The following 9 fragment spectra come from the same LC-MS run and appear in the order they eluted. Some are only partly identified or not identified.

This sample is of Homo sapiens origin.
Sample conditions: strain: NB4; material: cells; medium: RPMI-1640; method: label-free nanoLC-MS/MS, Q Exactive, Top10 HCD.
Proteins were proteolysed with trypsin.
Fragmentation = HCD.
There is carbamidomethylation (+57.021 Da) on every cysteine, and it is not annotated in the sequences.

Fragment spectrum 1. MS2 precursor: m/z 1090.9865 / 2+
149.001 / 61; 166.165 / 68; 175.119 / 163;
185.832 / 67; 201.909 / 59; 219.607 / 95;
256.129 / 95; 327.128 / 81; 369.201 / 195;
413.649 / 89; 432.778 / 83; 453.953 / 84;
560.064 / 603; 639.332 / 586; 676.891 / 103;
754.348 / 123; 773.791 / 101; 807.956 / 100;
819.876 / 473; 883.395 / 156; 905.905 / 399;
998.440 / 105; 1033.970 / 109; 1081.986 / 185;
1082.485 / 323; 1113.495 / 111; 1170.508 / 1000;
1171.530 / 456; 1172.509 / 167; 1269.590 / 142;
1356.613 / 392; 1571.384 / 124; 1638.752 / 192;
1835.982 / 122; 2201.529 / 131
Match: [Carbamyl]-AAADGGGPGGASVGTEEDGGGVGHR
Certainty: 99%
Precursor mass error: +4.8 ppm
Species: Homo sapiens
Matched peaks:
1170.508 y12
639.332 y7
819.876 y18^2
1356.613 y14
1082.485 prec-NH3^2
369.201 y3
1638.752 y18
1081.986 prec-H2O^2
175.119 y1
883.395 y9
1269.590 y13
754.348 y8
1113.495 y11
1033.970 y24^2
998.440 y23^2

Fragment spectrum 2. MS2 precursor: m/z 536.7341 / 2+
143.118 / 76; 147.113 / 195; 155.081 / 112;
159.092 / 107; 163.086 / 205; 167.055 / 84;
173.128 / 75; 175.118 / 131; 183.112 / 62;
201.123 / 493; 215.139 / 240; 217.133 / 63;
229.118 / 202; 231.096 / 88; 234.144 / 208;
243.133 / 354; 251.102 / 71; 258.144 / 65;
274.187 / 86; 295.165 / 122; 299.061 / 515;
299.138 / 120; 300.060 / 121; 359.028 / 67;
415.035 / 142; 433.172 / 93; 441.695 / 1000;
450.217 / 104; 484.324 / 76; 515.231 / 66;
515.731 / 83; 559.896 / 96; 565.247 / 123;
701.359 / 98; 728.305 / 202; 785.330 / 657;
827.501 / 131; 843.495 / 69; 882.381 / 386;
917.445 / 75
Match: [Carbamyl]-FPGYDSESK
Certainty: 99%
Precursor mass error: +2.6 ppm
Species: Homo sapiens
Matched peaks:
441.695 y8^2
785.330 y7
882.381 y8
234.144 y2
163.086 a1
728.305 y6
147.113 y1
565.247 y5
155.081 internal-PG
450.217 y4
433.172 internal-PGYD

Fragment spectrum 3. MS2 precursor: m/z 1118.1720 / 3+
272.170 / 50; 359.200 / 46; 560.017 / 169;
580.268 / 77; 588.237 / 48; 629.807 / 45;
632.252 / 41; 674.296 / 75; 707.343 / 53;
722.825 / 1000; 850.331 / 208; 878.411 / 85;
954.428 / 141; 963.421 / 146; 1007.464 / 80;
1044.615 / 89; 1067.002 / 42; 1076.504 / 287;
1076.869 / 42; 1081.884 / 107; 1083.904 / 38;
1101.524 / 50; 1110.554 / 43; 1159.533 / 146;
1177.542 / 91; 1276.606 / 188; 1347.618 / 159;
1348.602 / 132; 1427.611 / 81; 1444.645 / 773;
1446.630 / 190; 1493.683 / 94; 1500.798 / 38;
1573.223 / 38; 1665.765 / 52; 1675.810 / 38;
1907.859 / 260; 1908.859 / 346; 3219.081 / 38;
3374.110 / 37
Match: RDNSDFDLLTVSETANEPPQDEGNSFNSPR picked at isotope +1
Certainty: 90%
Species: Homo sapiens
Matched peaks:
722.825 y13^2
1444.645 y13
1908.859 b17 M+1
1076.504 b9
1907.859 b17
850.331 b7
1276.606 b11
1347.618 y12
963.421 b8
1159.533 b10-H2O
954.428 b17^2
1177.542 b10
878.411 y8
1427.611 y13-NH3
1007.464 y9
580.268 b10-H2O^2
674.296 y12^2
707.343 y6
272.170 y2
588.237 b5
359.200 y3
629.807 b11-H2O^2

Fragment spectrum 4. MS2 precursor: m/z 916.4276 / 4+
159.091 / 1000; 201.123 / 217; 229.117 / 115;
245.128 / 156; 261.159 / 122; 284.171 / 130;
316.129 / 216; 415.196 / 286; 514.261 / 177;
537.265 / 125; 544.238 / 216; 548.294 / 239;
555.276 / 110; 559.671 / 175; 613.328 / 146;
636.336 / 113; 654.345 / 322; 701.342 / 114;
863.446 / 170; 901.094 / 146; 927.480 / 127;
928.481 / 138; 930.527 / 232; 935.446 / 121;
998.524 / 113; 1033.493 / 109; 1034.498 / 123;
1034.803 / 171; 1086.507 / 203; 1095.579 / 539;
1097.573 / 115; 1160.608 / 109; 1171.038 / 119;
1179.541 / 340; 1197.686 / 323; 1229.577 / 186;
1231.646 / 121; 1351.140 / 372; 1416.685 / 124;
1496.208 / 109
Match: DLWEQTSTPFVWGTTHYSDNNSPASNIVTEHK picked at isotope +1
Certainty: 90%
Species: Homo sapiens
Matched peaks:
159.091 imm(W)
1095.579 y10
1351.140 y24^2
1179.541 y21^2
415.196 b3
548.294 y10^2
201.123 a2
316.129 internal-WE
544.238 b4
1086.507 y20^2
514.261 y4
245.128 internal-PF
613.328 y5
901.094 y24^3
928.481 y8 M+1
284.171 y2
927.480 y8
1171.038 y21-NH3^2
229.117 b2
998.524 y9

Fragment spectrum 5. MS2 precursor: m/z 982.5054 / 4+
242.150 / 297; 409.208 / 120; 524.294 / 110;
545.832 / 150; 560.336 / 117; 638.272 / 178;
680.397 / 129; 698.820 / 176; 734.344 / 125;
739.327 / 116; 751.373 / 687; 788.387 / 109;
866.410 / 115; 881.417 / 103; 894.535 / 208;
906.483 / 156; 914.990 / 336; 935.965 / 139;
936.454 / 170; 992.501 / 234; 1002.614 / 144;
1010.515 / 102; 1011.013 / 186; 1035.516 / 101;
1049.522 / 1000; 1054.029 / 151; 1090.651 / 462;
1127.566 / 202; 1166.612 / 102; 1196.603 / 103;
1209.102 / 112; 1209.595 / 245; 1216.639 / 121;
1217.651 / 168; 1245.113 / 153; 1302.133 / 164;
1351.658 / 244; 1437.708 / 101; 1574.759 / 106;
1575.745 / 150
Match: REDYFGITNLVEHPAQLNPPVDNDTPVTLGVYLTK picked at isotope +1
Certainty: 90%
Species: Homo sapiens
Matched peaks:
1049.522 b18^2
1090.651 y10
914.990 y17^2
242.150 internal-QL
1209.595 b10
992.501 b17^2
894.535 y8
1302.133 b23-NH3^2
906.483 y25^3
1245.113 b22-NH3^2
545.832 y10^2
935.965 b16^2
680.397 y6
409.208 internal-PPVD
1574.759 b13
881.417 b7
1437.708 b12

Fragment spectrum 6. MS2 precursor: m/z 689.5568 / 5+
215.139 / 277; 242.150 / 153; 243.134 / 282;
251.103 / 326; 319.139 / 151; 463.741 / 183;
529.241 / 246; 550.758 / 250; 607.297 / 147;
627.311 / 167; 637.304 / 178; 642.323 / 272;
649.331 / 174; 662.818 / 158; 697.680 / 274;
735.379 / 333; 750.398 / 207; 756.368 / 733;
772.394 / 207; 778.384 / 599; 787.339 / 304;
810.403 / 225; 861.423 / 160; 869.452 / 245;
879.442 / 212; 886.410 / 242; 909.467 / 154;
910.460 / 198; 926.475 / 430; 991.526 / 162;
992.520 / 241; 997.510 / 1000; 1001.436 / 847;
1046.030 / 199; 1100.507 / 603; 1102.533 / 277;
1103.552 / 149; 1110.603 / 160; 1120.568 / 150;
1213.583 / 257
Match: DYIHINIGALELSANHNILQIVDVCHDVEK picked at isotope +1
Certainty: 90%
Species: Homo sapiens
Matched peaks:
997.510 b9
1001.436 y8
756.368 b6
1100.507 y9
778.384 y20^3
926.475 b8
735.379 y19^3
251.103 a2
787.339 y6
243.134 internal-LE
215.139 internal-LE-CO
697.680 y18^3
642.323 b5
1213.583 y10
550.758 y9^2
529.241 b4
869.452 b7
886.410 y7
1046.030 y18^2
463.741 b8^2
627.311 y5
1110.603 b10
662.818 y11-NH3^2
242.150 internal-LQ
607.297 y10^2

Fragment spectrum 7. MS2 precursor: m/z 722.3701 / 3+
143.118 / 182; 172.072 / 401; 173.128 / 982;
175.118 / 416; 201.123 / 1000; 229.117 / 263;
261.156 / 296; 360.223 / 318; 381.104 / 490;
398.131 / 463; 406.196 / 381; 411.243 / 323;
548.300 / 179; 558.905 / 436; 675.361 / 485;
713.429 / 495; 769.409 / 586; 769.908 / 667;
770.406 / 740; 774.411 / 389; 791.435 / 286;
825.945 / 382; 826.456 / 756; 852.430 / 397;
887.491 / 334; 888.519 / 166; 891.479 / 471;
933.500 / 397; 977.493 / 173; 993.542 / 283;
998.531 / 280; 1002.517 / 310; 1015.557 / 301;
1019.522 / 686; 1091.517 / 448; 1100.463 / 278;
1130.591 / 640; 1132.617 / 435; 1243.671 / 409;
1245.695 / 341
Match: [Carbamyl]-QQ[Deamidated]DVIYELIQTELHHVR
Certainty: 65%
Close rivals: [Carbamyl]-Q[Deamidated]QDVIYELIQTELHHVR (prob. 25%); [Carbamyl]-QQDVIYELIQTELHHVR picked at isotope +1 (prob. 5%)
Species: Homo sapiens
Matched peaks, taking the likeliest candidate:
770.406 y12^2 M+2
1019.522 y8
769.908 y12^2 M+1
769.409 y12^2
891.479 y7
398.131 b3-H2O
1132.617 y9
175.118 y1
172.072 b1
825.945 y13^2
406.196 internal-IYE
1245.695 y10
411.243 y3
1002.517 y8-NH3
548.300 y4

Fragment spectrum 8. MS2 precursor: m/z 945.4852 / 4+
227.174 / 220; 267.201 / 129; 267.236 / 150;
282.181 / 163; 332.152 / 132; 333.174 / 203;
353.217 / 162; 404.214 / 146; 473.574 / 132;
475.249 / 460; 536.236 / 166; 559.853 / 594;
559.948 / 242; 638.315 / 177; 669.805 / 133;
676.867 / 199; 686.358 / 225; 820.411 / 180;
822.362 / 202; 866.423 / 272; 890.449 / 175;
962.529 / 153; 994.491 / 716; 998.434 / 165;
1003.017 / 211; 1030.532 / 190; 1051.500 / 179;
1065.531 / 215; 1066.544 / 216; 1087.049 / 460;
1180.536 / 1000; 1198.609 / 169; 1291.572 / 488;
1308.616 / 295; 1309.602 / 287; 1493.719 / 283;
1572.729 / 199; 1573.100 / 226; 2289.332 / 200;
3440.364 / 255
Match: ILVCLLQGSRDDVSSFVDPALALQDAQDLYAAGEK picked at isotope +1
Certainty: 90%
Species: Homo sapiens
Matched peaks:
1180.536 y11
994.491 y9
1291.572 y12-NH3
475.249 y5
1087.049 b20^2
1308.616 y12
866.423 y8
227.174 b2
1066.544 y10 M+1
1065.531 y10
1003.017 b18^2
333.174 y3
638.315 y6
282.181 internal-PAL
353.217 internal-PALA
404.214 y4

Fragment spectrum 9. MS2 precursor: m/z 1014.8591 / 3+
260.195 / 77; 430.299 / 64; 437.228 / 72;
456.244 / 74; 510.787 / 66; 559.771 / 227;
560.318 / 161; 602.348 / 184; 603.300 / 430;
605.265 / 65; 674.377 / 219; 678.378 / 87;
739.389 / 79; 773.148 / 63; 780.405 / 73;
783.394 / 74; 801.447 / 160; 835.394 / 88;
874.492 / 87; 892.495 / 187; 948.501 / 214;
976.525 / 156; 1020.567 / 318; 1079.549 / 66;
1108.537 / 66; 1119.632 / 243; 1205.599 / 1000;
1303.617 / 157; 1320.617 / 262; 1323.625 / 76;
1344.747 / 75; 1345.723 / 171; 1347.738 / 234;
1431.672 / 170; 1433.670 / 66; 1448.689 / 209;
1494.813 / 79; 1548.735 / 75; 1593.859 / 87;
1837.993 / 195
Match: LWHQLTLQVLDFVQDPCFAQGDGLIK picked at isotope +1
Certainty: 90%
Species: Homo sapiens
Matched peaks:
1205.599 y11
603.300 y11^2
1020.567 b8
1320.617 y12
1119.632 b9
1347.738 b11
674.377 b11^2
948.501 y9
1448.689 y13
892.495 b7
602.348 y6
1431.672 y13-NH3
560.318 b9^2
801.447 y8
1303.617 y12-NH3
874.492 b7-H2O
1593.859 b13
678.378 b5
739.389 b12-NH3^2
1494.813 b12
260.195 y2
456.244 internal-QVLD
437.228 b3
1108.537 y10
510.787 b8^2
430.299 y4